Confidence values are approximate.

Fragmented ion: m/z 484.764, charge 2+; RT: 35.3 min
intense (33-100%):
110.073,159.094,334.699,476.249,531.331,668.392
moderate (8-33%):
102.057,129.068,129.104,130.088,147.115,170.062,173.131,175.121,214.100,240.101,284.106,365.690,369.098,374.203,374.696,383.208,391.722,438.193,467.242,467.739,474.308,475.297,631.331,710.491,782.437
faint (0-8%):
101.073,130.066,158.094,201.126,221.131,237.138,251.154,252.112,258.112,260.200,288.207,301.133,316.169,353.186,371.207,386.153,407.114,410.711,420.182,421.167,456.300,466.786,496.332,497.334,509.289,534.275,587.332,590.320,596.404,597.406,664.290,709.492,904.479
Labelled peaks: y1 +R at 175.12; y2 +I at 288.21; y4 +SV at 474.31; y5 +G at 531.33; y6 +H at 668.39; y6^2 at 334.70; y7 +N at 782.44; y7^2 at 391.72; b2 +WN at 301.13; b3 +H at 438.19; y1-NH3 at 158.09; y4-H2O at 456.30; y7-NH3^2 at 383.21; b2-NH3 at 284.11; b3-H2O at 420.18; b3-NH3 at 421.17; b6-NH3 at 664.29; parent-NH3^2 at 476.25; NH internal at 252.11; H immonium at 110.07; W immonium at 159.09
Peptide matches: {"WNHGSVIR": 0.99}
Mods: none
Chemical formula: C43H65N15O11
Calculated mass: 967.4988 Da
Share of listed intensity explained: 58%
Backbone bonds with an ion: 6 of 7
Source protein: Decarboxylating 6-phosphogluconate dehydrogenase (gnd, A0AB35G114)
Specificity: one end was not made by the enzyme

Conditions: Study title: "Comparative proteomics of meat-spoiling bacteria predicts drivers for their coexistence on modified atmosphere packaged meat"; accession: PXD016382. Proteolysis: trypsin. Instrument = Q Exactive HF-X; fragmentation = HCD.